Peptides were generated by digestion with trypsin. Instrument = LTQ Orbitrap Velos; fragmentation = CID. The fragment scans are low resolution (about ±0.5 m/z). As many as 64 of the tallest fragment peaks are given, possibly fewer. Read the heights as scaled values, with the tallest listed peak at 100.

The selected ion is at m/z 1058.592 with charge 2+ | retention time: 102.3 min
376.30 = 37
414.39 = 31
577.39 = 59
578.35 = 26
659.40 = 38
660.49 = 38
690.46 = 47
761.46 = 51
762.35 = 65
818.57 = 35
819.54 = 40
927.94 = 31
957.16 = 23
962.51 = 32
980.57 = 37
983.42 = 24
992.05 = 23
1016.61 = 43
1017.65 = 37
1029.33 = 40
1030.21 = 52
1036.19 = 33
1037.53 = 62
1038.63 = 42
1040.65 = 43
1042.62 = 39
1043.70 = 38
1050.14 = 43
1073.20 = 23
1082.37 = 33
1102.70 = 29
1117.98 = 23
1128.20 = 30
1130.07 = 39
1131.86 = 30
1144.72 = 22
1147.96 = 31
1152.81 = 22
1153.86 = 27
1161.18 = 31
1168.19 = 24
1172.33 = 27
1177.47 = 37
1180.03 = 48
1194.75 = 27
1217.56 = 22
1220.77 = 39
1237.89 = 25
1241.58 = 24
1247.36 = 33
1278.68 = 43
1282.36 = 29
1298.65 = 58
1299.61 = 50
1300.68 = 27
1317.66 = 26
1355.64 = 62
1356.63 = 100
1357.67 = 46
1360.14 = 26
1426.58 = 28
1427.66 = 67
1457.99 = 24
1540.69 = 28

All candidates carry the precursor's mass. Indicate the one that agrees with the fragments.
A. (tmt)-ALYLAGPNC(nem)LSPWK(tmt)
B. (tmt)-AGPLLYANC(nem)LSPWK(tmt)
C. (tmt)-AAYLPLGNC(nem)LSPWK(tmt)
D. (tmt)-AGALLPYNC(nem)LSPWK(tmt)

(tmt)-ALYLAGPNC(nem)LSPWK(tmt) (A). Number of matched b and y ions: 12 for A, 4 for B, 4 for C and 4 for D.

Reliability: secure
Peak assignments: 376.30 = y(1) +K(tmt); 659.40 = y(3) +PW; 1298.65 = y(8); 1355.64 = y(9) +G; 1426.58 = y(10) +A; 414.39 = b(2) +(tmt)-AL; 577.39 = b(3) +Y; 690.46 = b(4) +L; 761.46 = b(5) +A; 818.57 = b(6) +G; 578.35 = b(3) M+1; 1299.61 = y(8) M+1